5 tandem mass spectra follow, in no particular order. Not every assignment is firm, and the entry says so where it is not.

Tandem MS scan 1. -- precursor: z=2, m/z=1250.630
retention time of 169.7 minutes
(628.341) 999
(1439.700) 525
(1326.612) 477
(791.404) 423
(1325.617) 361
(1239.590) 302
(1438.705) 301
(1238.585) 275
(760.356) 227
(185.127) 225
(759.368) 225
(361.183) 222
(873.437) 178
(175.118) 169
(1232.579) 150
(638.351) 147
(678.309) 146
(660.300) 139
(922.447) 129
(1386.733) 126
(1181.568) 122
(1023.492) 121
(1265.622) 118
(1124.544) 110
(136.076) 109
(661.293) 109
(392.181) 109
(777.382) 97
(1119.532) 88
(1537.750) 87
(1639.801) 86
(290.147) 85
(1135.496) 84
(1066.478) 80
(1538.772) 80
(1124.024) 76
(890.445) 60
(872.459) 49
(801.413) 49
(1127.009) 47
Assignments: 175.118 y1, 290.147 y2, 361.183 y3, 628.341 y6, 791.404 y7, 922.447 y8, 1023.492 y9, 1124.544 y10, 1181.568 y11, 1238.585 y12, 1325.617 y13, 1438.705 y14, 1537.750 y15, 185.127 int(IA), 392.181 int(DLY), 136.076 Y immonium, 1239.590 y12 iso1, 1326.612 y13 iso1, 1439.700 y14 iso1
Likeliest peptide: RKDLYAN[Deamidated]TVLSGGTTMYPGIADR
Probability: 0.55
Runners-up: R[Deamidated]KDLYANTVLSGGTTMYPGIADR (confidence 0.35); RKDLYANTVLSGGTTMYPGIADR with an M+1 precursor (confidence 0.10)
Measured neutral mass: 2499.245 Da

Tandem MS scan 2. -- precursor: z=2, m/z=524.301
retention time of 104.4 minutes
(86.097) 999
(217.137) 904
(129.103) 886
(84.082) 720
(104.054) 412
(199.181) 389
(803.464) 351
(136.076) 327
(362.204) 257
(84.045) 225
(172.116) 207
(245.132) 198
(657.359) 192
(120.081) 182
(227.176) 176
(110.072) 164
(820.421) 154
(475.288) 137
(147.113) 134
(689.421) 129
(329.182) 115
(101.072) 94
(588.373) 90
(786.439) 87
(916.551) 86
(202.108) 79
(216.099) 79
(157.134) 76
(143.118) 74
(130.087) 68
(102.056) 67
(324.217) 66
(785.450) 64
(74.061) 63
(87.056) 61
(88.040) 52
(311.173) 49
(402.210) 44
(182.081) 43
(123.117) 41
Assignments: 147.113 y1, 362.204 y3, 475.288 y4, 588.373 y5, 689.421 y6, 803.464 y7, 916.551 y8, 245.132 b2, 129.103 y1-H2O, 130.087 y1-NH3, 785.450 y7-H2O, 786.439 y7-NH3, 217.137 a2, 199.181 int(LI-CO), 216.099 int(NT), 227.176 int(LI), 311.173 int(LNT-H2O), 329.182 int(LNT), 74.061 T immonium, 84.045 Q-NH3 immonium, 84.082 K-NH3 immonium, 86.097 L/I immonium, 87.056 N immonium, 101.072 Q immonium, 104.054 M immonium
Likeliest peptide: MLNTLISQK
Probability: 0.99
Runners-up: n/a
Modifications: none
Protein match: Methionine synthase (MTR, Q99707)
Organism: Homo sapiens
Measured neutral mass: 1046.587 Da

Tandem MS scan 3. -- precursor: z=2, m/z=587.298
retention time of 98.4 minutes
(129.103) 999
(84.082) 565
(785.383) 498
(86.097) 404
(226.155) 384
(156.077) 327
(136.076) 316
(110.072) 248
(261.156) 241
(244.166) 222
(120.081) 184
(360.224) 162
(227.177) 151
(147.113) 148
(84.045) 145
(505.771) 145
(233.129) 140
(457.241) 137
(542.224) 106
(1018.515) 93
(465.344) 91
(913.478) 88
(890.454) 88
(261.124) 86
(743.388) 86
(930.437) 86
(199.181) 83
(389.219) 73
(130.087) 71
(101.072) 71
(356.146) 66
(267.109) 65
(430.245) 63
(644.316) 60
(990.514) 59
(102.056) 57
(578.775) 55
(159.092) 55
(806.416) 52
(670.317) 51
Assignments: 147.113 y1, 244.166 y2, 430.245 y3, 785.383 y6, 913.478 y7, 457.241 y7(2+), 505.771 y8(2+), 261.124 b2, 389.219 b3, 930.437 b7, 129.103 y1-H2O, 130.087 y1-NH3, 226.155 y2-H2O, 670.317 y5-H2O, 233.129 a2, 356.146 int(PEE), 542.224 int(PEEW), 84.045 E-H2O immonium, 84.082 K-NH3 immonium, 102.056 E immonium, 136.076 Y immonium, 159.092 W immonium
Likeliest peptide: YPKPEEWPK
Probability: 0.90
Runners-up: n/a
Modifications: none
Protein match: DNA-directed RNA polymerase II subunit RPB3 (POLR2C, P19387)
Organism: Homo sapiens
Measured neutral mass: 1172.581 Da

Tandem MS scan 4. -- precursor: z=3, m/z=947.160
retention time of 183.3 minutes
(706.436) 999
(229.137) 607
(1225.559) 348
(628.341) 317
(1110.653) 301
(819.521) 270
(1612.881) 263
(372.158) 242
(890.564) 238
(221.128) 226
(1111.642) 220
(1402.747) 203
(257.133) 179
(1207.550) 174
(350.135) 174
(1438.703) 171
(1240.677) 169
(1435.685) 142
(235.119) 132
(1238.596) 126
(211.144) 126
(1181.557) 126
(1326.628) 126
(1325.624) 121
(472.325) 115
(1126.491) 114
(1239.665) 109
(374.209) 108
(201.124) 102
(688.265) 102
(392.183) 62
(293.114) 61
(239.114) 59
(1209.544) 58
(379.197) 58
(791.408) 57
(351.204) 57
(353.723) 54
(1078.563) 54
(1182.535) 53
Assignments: 472.325 y4, 706.436 y6, 353.723 y6(2+), 819.521 y7, 890.564 y8, 1110.653 y10, 1402.747 y12, 1612.881 y14, 1209.544 b12-H2O, 350.135 int(YEG), 374.209 int(PIY)
Likeliest peptide: VM[Oxidation]DSGDGVTHIVPIYEGYALPHAILR
Probability: 0.90
Runners-up: n/a
Modifications: oxidation on M2
Protein match: Beta-actin-like protein 2 (ACTBL2, Q562R1)
Organism: Homo sapiens
Measured neutral mass: 2838.458 Da

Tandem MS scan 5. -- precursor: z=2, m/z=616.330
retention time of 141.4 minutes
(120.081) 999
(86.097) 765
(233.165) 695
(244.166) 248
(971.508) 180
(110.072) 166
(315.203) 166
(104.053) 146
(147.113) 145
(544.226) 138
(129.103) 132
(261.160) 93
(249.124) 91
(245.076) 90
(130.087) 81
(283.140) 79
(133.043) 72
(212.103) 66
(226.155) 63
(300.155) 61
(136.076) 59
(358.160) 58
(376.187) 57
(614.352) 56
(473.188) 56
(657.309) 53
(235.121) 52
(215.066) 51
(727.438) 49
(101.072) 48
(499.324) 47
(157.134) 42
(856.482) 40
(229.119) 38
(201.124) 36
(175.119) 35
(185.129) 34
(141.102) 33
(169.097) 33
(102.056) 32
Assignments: 147.113 y1, 244.166 y2, 315.203 y3, 499.324 y5, 614.352 y6, 727.438 y7, 856.482 y8, 971.508 y9, 261.160 b2, 376.187 b3, 129.103 y1-H2O, 130.087 y1-NH3, 226.155 y2-H2O, 233.165 a2, 141.102 int(AP-CO), 157.134 int(AI-CO), 169.097 int(AP), 185.129 int(AI), 201.124 int(ID-CO), 229.119 int(ID), 245.076 int(DE), 300.155 int(LDA), 358.160 int(IDE), 473.188 int(DELD), 86.097 L/I immonium, 102.056 E immonium, 120.081 F immonium
Likeliest peptide: FIDELDAIAPK
Probability: 0.99
Runners-up: n/a
Modifications: none
Protein match: Transitional endoplasmic reticulum ATPase (VCP, P55072)
Organism: Homo sapiens
Measured neutral mass: 1230.645 Da

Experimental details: organism=Homo sapiens. Fragmented by HCD.